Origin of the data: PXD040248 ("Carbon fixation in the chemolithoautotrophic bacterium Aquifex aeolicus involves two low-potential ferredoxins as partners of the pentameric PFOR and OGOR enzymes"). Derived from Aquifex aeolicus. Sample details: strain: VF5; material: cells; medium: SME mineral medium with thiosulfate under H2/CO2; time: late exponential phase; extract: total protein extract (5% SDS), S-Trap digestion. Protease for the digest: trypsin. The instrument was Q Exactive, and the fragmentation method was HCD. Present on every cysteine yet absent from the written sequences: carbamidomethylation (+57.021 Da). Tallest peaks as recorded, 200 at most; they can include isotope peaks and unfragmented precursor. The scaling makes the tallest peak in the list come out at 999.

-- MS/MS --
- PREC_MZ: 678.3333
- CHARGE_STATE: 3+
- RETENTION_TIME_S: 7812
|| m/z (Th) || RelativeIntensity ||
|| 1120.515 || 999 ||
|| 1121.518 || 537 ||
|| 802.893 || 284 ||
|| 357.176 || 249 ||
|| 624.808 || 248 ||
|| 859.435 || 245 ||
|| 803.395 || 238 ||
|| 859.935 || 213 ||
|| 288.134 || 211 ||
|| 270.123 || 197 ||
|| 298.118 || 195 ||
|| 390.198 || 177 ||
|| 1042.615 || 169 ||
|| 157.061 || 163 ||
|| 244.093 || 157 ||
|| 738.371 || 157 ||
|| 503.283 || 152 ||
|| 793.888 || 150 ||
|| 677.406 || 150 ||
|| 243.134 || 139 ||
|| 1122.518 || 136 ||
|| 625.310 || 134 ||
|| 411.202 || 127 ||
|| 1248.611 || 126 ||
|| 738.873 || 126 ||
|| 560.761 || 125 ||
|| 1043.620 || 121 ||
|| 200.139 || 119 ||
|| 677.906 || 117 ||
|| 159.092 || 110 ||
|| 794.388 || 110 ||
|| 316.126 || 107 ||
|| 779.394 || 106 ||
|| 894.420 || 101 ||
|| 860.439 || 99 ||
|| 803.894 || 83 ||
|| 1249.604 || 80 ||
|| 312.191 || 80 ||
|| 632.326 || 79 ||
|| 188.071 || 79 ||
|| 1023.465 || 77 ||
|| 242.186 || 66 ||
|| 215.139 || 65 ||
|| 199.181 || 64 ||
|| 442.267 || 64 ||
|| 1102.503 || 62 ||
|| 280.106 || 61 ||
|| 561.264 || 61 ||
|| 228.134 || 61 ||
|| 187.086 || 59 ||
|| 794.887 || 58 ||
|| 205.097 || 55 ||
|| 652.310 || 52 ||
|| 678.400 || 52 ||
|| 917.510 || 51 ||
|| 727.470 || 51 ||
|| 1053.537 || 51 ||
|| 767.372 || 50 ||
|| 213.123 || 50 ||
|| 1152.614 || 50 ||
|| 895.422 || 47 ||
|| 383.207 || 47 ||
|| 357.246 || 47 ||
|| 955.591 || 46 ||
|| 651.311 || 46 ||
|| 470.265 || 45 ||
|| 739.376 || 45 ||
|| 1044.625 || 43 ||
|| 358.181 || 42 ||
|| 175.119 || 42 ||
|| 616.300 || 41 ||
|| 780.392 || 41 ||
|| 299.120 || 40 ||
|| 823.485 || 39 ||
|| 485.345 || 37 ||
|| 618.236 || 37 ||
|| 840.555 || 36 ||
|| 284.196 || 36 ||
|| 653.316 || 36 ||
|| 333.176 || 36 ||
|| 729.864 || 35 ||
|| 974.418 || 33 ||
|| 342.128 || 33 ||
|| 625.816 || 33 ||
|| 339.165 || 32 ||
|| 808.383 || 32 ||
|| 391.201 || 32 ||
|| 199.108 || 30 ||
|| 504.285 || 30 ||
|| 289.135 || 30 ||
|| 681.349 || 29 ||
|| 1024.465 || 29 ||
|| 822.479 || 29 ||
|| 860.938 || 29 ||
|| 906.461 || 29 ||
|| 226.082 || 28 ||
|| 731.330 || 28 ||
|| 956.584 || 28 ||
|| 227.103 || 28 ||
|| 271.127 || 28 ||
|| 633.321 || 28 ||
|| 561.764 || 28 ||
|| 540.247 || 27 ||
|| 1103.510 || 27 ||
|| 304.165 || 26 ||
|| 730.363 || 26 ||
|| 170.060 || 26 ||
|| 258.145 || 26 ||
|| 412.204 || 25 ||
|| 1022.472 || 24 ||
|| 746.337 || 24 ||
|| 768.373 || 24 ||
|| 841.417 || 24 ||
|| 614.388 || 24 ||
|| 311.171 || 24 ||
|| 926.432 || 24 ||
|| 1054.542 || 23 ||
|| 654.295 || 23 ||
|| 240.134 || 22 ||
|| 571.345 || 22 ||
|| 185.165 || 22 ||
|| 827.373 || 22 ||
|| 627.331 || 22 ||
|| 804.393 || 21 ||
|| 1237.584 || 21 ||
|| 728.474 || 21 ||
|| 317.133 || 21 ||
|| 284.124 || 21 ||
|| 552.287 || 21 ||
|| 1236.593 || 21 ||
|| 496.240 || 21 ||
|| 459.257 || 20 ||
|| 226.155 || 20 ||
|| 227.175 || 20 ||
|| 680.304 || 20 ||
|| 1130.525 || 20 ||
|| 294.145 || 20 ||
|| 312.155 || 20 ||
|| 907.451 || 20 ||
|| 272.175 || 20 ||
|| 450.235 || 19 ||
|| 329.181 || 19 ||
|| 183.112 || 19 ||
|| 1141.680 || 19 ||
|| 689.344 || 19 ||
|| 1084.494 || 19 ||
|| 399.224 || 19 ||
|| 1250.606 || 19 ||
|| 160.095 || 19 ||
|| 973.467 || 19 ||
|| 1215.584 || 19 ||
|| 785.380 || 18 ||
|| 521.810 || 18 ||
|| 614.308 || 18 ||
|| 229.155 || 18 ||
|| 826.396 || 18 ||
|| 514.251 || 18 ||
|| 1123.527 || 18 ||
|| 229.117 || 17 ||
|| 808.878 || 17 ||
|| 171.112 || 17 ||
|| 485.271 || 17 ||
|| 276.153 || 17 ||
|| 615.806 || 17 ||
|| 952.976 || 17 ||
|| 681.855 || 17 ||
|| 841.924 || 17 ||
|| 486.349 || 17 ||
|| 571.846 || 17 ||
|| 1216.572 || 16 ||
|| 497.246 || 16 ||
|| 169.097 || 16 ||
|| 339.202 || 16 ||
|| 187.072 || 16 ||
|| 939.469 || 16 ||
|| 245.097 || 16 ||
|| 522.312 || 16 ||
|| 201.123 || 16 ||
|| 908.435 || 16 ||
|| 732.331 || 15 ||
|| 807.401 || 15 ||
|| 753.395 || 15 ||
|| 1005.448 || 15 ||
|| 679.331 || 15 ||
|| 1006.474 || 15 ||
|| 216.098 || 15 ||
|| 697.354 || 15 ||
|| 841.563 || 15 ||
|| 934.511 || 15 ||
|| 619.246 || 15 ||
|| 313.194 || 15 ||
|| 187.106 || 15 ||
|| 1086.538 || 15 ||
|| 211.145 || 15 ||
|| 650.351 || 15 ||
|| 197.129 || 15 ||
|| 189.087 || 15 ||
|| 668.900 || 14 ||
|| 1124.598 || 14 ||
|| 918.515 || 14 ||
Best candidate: EWLENIKPEDFEIGGEK 99%
Monoisotopic mass: 2031.9789 Da | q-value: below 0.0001 | From protein: BFN domain-containing protein (aq_283, O66637) | Location: 148-164 | Measured neutral mass: 2031.978 Da | Stretches of unproven order: E1-W2, E16-K17
Fragment ions:
276.153 → y2
333.176 → y3
390.198 → y4
503.283 → y5
632.326 → y6
779.394 → y7
894.420 → y8
1023.465 → y9
1120.515 → y10
560.761 → y10++
1248.611 → y11
624.808 → y11++
681.349 → y12++
738.371 → y13++
802.893 → y14++
859.435 → y15++
316.126 → b2
785.380 → b6
258.145 → y2-H2O
187.086 → y4-NH3++
485.271 → y5-H2O
614.308 → y6-H2O
1005.448 → y9-H2O
1102.503 → y10-H2O
615.806 → y11-H2O++
616.300 → y11-NH3++
729.864 → y13-NH3++
793.888 → y14-H2O++
298.118 → b2-H2O
411.202 → b3-H2O
540.247 → b4-H2O
767.372 → b6-H2O
1236.593 → b10-H2O
288.134 → a2
171.112 → internal IG
187.072 → internal GE
199.108 → internal PE-CO
200.139 → internal NI-CO
215.139 → internal LE-CO
216.098 → internal EN-CO
226.082 → internal EN-H2O
226.155 → internal KP
227.103 → internal PE
228.134 → internal NI
242.186 → internal IK
243.134 → internal LE
244.093 → internal EN
339.165 → internal LEN-H2O
342.128 → internal PED
357.176 → internal LEN
618.236 → internal PEDFE
159.092 → Imm-W
160.095 → Imm-W isotope
245.097 → internal EN isotope
289.135 → a2 isotope
299.120 → b2-H2O isotope
358.181 → internal LEN isotope
391.201 → y4 isotope
412.204 → b3-H2O isotope
504.285 → y5 isotope
561.264 → y10++ isotope
561.764 → y10++ 2nd isotope
625.310 → y11++ isotope
625.816 → y11++ 2nd isotope
681.855 → y12++ isotope
730.363 → y13-NH3++ isotope
738.873 → y13++ isotope
739.376 → y13++ 2nd isotope
768.373 → b6-H2O isotope
780.392 → y7 isotope
794.388 → y14-H2O++ isotope
794.887 → y14-H2O++ 2nd isotope
803.395 → y14++ isotope
803.894 → y14++ 2nd isotope
804.393 → y14++ 3rd isotope
859.935 → y15++ isotope
860.439 → y15++ 2nd isotope
860.938 → y15++ 3rd isotope
895.422 → y8 isotope
1024.465 → y9 isotope
1103.510 → y10-H2O isotope
1121.518 → y10 isotope
1122.518 → y10 2nd isotope
1123.527 → y10 3rd isotope
1249.604 → y11 isotope
1250.606 → y11 2nd isotope